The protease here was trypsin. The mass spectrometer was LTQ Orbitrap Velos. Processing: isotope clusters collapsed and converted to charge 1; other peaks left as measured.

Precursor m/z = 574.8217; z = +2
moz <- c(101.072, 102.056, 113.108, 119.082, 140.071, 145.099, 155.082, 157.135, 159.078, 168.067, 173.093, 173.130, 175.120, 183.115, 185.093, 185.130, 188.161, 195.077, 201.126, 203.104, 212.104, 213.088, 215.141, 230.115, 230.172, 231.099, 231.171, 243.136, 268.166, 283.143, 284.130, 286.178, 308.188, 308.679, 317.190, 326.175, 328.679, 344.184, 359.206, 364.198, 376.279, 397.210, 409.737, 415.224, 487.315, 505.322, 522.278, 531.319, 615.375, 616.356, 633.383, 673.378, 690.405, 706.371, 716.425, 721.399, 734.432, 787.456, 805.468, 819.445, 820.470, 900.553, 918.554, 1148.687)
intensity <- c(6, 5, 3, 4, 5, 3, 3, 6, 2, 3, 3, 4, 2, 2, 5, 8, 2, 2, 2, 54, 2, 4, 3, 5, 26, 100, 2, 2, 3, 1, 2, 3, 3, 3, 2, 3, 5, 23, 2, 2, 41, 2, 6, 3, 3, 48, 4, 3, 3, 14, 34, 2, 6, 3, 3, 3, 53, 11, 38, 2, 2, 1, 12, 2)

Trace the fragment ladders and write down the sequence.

Precursor m/z 574.8217 at 2+ works out to 1147.629 Da neutral mass.

y ions read from the C-terminal end; the starting point is water plus a proton (19.018):
y1 376.279: +357.261 = K(+229.16)
y2 505.322: +129.043 = E
y3 633.383: +128.061 = Q
y4 734.432: +101.049 = T
y5 805.468: +71.036 = A
y6 918.554: +113.086 = L/I
Intact peptide (MH+) less the final y ion: 230.08 = perhaps E + T (order unknown)

b ladder from the N-terminus, baseline proton = 1.007:
b2 231.099: +230.092 = perhaps E + T, or M + V (order unknown)
b3 344.184: +113.085 = L/I
b4 415.224: +71.040 = A

These singly charged ions give only part of the sequence: <230.092>LATQEK(+229.16). Leu and Ile weigh the same, so both are written L.

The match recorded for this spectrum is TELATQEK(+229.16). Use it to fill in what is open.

The gap of 230.092 is TE, calculated 230.090.
Its calculated mass is 1147.629 Da, and the precursor gives 1147.629.

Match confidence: near certain, 99%
Fragment annotation:
ion	m/z
imm. Q	101.072
imm. E	102.056
int. AT-28	145.099
int. AT-18	155.082
int. LA-28	157.135
int. AT	173.093
int. LA	185.130
a2	203.104
int. TQ-18	212.104
b2-18	213.088
int. EL-28	215.141
int. TQ	230.115
intact tag	230.172
b2	231.099
int. EL	243.136
int. LAT-18	268.166
int. LAT	286.178
b3-18	326.175
b3	344.184
y4-17^2+	359.206
y1	376.279
b4-18	397.210
b4	415.224
y2-18	487.315
y2	505.322
y3-18	615.375
y3-17	616.356
y3	633.383
y4-18	716.425
y4	734.432
y5-18	787.456
y5	805.468
y6	918.554